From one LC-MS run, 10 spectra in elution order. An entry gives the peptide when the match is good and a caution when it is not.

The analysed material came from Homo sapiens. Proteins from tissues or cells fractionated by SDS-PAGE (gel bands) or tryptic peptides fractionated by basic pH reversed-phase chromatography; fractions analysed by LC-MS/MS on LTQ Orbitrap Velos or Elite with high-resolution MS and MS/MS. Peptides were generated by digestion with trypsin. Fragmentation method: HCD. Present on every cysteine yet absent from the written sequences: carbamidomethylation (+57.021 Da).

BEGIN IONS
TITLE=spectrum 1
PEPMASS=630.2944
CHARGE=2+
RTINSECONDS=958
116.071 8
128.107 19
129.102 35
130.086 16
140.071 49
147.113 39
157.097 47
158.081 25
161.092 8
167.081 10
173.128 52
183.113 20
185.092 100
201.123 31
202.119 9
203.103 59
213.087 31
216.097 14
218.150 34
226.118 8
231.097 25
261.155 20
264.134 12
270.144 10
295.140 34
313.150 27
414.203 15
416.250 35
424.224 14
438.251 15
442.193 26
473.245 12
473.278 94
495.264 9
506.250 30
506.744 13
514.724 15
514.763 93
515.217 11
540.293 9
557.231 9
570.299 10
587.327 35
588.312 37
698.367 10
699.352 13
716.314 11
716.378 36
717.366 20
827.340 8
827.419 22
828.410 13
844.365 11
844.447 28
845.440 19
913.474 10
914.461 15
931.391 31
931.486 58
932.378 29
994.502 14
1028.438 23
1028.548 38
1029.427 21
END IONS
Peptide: ETPSQEN(deam)GPTAK (0.55) or ETPSQENGPTAK picked at isotope +1 (0.25) or ETPSQ(deam)ENGPTAK (0.10)
Precursor neutral mass: 1258.574 Da
Fragment matches under the best match: y1 at 147.113; y2 at 218.150; y4 at 416.250; b2 at 231.097; y1-H2O at 129.102; y1-NH3 at 130.086; y2-NH3 at 201.123; b2-H2O at 213.087; a2 at 203.103; int(PTA) at 270.144; int(PSQ-H2O) at 295.140; int(PSQ) at 313.150; int(PSQE) at 442.193

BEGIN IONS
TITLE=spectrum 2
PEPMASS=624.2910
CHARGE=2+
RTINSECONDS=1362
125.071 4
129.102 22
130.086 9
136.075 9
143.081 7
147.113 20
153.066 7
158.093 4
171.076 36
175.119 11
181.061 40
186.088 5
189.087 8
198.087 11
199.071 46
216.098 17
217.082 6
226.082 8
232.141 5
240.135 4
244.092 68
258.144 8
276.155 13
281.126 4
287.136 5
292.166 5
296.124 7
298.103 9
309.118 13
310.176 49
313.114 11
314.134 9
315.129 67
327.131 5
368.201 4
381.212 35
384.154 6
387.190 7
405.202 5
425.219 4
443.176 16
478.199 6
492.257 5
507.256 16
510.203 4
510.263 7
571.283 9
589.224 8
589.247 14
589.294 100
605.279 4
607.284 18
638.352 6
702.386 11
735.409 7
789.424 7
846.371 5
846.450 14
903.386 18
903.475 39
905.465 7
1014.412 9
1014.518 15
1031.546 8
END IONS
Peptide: (ac)-SSQGGSLPSEEK (0.90)
Calculated mass: 1246.5677 Da | Explained intensity: 32% | Precursor neutral mass: 1246.567 Da
Fragment matches: y1 at 147.113; y2 at 276.155; y3 at 405.202; y5 at 589.294; b2 at 217.082; y1-H2O at 129.102; y1-NH3 at 130.086; y2-H2O at 258.144; y3-H2O at 387.190; y5-H2O at 571.283; y10-H2O 2+ at 507.256; b2-H2O at 199.071; b3-H2O at 327.131; b4-H2O at 384.154; a2 at 189.087; int(PSE-H2O) at 296.124; int(PSE) at 314.134; int(PSEE) at 443.176

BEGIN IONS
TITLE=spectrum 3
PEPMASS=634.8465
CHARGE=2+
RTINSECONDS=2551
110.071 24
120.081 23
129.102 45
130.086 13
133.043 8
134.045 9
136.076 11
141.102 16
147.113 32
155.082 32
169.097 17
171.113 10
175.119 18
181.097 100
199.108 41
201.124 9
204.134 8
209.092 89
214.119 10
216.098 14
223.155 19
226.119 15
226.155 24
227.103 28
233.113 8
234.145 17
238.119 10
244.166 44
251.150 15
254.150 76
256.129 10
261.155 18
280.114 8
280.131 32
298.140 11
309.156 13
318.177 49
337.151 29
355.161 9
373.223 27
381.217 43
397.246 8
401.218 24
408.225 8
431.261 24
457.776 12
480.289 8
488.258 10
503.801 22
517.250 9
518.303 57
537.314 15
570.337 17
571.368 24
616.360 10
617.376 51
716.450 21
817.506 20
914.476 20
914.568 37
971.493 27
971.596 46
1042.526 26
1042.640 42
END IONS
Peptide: (ac)-SPAGPTVVSIGGGK (0.99)
Calculated mass: 1267.6772 Da | Explained intensity: 30% | Precursor neutral mass: 1267.678 Da
Fragment matches: y1 at 147.113; y2 at 204.134; y3 at 261.155; y4 at 318.177; y5 at 431.261; b2 at 227.103; b3 at 298.140; b4 at 355.161; y1-H2O at 129.102; y1-NH3 at 130.086; b2-H2O at 209.092; b3-H2O at 280.131; b4-H2O at 337.151; a2 at 199.108; int(PAG) at 226.119; int(GPT-H2O) at 238.119; int(GPT) at 256.129; int(PTVV) at 397.246

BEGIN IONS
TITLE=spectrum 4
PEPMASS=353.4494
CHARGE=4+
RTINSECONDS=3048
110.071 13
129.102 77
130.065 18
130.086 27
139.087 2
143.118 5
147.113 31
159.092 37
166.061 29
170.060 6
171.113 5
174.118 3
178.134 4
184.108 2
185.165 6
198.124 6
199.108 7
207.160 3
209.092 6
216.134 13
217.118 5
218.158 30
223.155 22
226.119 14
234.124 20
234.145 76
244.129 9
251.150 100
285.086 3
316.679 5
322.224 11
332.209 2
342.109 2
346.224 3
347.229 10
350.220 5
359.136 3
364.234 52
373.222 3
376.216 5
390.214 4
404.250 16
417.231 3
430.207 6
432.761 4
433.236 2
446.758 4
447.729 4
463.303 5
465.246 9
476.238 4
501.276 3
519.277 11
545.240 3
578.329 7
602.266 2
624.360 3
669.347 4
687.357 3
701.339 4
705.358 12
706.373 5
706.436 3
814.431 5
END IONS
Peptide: IHLVDKWN(deam)GLSK (0.99)
Calculated mass: 1409.7667 Da | Explained intensity: 71% | Precursor neutral mass: 1409.768 Da
Fragment matches: y1 at 147.113; y2 at 234.145; y3 at 347.229; y3 2+ at 174.118; y4 at 404.250; y5 at 519.277; y6 at 705.358; y7 2+ at 417.231; y11 3+ at 433.236; b2 at 251.150; b3 at 364.234; b4 at 463.303; b5 at 578.329; b7 2+ at 446.758; y1-H2O at 129.102; y1-NH3 at 130.086; y2-H2O at 216.134; y2-NH3 at 217.118; b3-H2O at 346.224; a2 at 223.155; int(GL-CO) at 143.118; int(GL) at 171.113; int(DK) at 244.129; int(HLV) at 350.220; int(WN(deam)G) at 359.136; int(DKW) at 430.207; int(HLVD) at 465.246; Imm-H at 110.071; Imm-W at 159.092

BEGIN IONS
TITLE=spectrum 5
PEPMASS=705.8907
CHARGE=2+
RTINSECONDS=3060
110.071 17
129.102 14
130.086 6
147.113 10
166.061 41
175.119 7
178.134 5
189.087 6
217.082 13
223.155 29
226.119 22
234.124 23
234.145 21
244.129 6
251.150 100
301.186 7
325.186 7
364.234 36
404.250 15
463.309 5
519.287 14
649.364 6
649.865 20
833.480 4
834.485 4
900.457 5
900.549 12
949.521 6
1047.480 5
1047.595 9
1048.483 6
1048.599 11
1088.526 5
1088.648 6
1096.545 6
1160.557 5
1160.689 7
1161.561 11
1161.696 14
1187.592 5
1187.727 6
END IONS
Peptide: IHLVDKWN(deam)GLSK (0.99)
Calculated mass: 1409.7667 Da | Explained intensity: 46% | Precursor neutral mass: 1409.767 Da
Fragment matches: y1 at 147.113; y2 at 234.145; y4 at 404.250; b2 at 251.150; b3 at 364.234; y1-H2O at 129.102; y1-NH3 at 130.086; a2 at 223.155; int(DK) at 244.129; Imm-H at 110.071

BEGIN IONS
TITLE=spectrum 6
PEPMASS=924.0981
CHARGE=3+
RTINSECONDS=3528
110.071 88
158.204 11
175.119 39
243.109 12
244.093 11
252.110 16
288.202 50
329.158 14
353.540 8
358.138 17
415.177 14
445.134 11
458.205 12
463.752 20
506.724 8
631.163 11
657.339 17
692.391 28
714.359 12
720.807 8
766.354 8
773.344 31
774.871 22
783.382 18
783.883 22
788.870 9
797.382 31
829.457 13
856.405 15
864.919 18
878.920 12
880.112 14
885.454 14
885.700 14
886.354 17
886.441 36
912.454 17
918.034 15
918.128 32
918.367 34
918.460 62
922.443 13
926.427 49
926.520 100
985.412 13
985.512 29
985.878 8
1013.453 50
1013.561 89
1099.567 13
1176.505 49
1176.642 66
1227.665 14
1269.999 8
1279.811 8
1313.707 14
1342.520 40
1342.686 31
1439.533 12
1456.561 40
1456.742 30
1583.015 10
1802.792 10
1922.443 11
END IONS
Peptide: DGREWEIVNQDNHYSPHFQEIR picked at isotope +1 (0.60)
Precursor neutral mass: 2769.272 Da (M+1 peak)
Fragment matches: y1 at 175.119; y2 at 288.202; y7 2+ at 463.752; b3 at 329.158; b4 at 458.205; Imm-H at 110.071

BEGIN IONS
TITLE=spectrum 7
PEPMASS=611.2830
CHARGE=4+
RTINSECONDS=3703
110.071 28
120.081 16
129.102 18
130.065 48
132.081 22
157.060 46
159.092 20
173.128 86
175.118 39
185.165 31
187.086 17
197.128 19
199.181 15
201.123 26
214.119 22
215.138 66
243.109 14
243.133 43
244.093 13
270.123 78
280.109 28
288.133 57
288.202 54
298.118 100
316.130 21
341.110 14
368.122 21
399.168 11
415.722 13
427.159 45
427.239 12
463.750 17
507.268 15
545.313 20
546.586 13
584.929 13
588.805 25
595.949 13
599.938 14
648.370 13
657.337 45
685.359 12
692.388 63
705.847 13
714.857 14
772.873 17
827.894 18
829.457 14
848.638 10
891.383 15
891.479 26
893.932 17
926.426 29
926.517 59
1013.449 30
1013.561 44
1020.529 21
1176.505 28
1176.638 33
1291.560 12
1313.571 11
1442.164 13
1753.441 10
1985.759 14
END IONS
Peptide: EWEIVN(deam)QDNHYSPHFQEIR (0.40) or EWEIVNQDN(deam)HYSPHFQEIR (0.35) or EWEIVNQ(deam)DNHYSPHFQEIR (0.20)
Precursor neutral mass: 2441.103 Da
Fragment matches under the best match: y1 at 175.118; y2 at 288.202; y4 at 545.313; y5 at 692.388; y7 2+ at 463.750; y8 2+ at 507.268; y9 2+ at 588.805; y14 3+ at 595.949; b2 at 316.130; b5 at 657.337; b16 2+ at 1013.449; y11-NH3 2+ at 705.847; b2-H2O at 298.118; b3-H2O at 427.159; a2 at 288.133; Imm-H at 110.071; Imm-F at 120.081; Imm-W at 159.092

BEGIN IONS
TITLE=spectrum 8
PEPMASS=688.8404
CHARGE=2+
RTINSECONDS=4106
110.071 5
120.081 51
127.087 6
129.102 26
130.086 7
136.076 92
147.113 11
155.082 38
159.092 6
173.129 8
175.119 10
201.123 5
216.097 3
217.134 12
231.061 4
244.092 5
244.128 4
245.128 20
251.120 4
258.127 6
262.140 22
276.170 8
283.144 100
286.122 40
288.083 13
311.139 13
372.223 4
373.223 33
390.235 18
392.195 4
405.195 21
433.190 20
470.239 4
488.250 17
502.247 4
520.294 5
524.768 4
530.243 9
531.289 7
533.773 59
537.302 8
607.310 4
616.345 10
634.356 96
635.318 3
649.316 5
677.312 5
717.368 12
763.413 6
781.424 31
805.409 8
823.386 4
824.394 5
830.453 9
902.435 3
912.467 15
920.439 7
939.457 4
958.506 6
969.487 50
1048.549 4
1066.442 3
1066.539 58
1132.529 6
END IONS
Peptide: YFPGMFPFKDK (0.99)
Calculated mass: 1375.6635 Da | Explained intensity: 83% | Precursor neutral mass: 1375.666 Da
Fragment matches: y1 at 147.113; y2 at 262.140; y3 at 390.235; y4 at 537.302; y5 at 634.356; y6 at 781.424; y7 at 912.467; y8 at 969.487; y9 at 1066.539; y9 2+ at 533.773; y10 2+ at 607.310; b2 at 311.139; y1-H2O at 129.102; y1-NH3 at 130.086; y2-H2O at 244.128; y3-H2O at 372.223; y5-H2O at 616.345; y6-H2O at 763.413; y9-H2O 2+ at 524.768; a2 at 283.144; int(PG-CO) at 127.087; int(PG) at 155.082; int(FP-CO) at 217.134; int(FP) at 245.128; int(FK) at 276.170; int(PGM) at 286.122; int(PFK) at 373.223; int(FPF) at 392.195; int(FPGM) at 433.190; int(PFKD) at 488.250; int(FPFK) at 520.294; int(PGMFP) at 530.243; int(PGMFPF) at 677.312; Imm-F at 120.081; Imm-Y at 136.076

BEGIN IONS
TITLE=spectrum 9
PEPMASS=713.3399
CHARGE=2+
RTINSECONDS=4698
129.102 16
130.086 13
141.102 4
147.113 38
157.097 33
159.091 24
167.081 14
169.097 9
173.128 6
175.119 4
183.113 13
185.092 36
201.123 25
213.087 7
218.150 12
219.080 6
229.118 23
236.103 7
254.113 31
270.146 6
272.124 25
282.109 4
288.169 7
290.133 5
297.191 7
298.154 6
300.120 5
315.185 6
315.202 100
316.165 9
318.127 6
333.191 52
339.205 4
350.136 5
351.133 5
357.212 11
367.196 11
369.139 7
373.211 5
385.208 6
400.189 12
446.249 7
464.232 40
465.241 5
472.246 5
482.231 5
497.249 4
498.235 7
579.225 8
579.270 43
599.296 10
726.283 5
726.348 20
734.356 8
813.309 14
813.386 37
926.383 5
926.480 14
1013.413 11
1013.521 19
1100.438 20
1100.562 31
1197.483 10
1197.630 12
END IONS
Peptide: IDPSSLSFN(deam)MWK (0.90)
Calculated mass: 1424.6646 Da | Explained intensity: 33% | Precursor neutral mass: 1424.665 Da
Fragment matches: y1 at 147.113; y2 at 333.191; y3 at 464.232; b2 at 229.118; y1-H2O at 129.102; y1-NH3 at 130.086; y2-NH3 at 316.165; y8-H2O 2+ at 498.235; a2 at 201.123; int(PSS-H2O) at 254.113; int(PSS) at 272.124; int(DPS-H2O) at 282.109; int(DPS) at 300.120; int(SFN(deam)) at 350.136; int(PSSL) at 385.208; Imm-W at 159.091

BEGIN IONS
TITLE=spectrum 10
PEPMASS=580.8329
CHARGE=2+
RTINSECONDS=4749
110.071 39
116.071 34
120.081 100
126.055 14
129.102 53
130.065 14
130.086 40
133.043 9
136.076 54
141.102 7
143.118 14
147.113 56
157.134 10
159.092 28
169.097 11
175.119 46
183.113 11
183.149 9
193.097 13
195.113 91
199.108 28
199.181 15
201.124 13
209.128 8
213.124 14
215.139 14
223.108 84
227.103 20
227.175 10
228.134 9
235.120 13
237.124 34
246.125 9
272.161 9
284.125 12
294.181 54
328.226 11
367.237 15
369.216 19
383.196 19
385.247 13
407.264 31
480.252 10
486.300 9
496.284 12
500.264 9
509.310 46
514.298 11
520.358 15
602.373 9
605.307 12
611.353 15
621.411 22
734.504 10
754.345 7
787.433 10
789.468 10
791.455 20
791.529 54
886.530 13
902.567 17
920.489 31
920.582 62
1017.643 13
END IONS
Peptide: (ac)-TPEGLTLLFK (0.99)
Calculated mass: 1159.6489 Da | Explained intensity: 37% | Precursor neutral mass: 1159.651 Da
Fragment matches: y1 at 147.113; y2 at 294.181; y3 at 407.264; y4 at 520.358; y9 2+ at 509.310; y1-H2O at 129.102; y1-NH3 at 130.086; b2-H2O at 223.108; a1 at 116.071; a2 at 213.124; int(GLT) at 272.161; int(PEG) at 284.125; int(LTL) at 328.226; int(GLTL) at 385.247; Imm-F at 120.081